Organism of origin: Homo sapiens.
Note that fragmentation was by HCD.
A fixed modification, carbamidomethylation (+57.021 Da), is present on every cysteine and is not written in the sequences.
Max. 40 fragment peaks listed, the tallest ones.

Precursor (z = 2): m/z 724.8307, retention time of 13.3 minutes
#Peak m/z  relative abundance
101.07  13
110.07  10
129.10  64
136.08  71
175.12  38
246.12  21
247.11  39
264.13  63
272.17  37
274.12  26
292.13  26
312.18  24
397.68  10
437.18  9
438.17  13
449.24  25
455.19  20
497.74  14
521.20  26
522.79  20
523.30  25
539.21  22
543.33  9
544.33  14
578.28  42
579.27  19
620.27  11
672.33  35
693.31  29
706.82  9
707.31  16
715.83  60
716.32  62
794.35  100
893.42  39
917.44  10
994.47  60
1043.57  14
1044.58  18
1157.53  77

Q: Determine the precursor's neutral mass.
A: The m/z less the proton mass (1.00728), all multiplied by 2, is 1447.647 Da.

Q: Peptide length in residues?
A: 11 residues in total.

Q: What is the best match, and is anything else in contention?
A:
1) QYYTVTDEHHR (0.99)

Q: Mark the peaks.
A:
175.12 y_1
312.18 y_2
449.24 y_3
578.28 y_4
693.31 y_5
794.35 y_6
397.68 y_6(2+)
893.42 y_7
994.47 y_8
497.74 y_8(2+)
1157.53 y_9
579.27 y_9(2+)
292.13 b_2
455.19 b_3
274.12 b_2-H2O
437.18 b_3-H2O
438.17 b_3-NH3
539.21 b_4-NH3
101.07 a_1
264.13 a_2
715.83 p-H2O(2+)
716.32 p-NH3(2+)
110.07 imm. H
136.08 imm. Y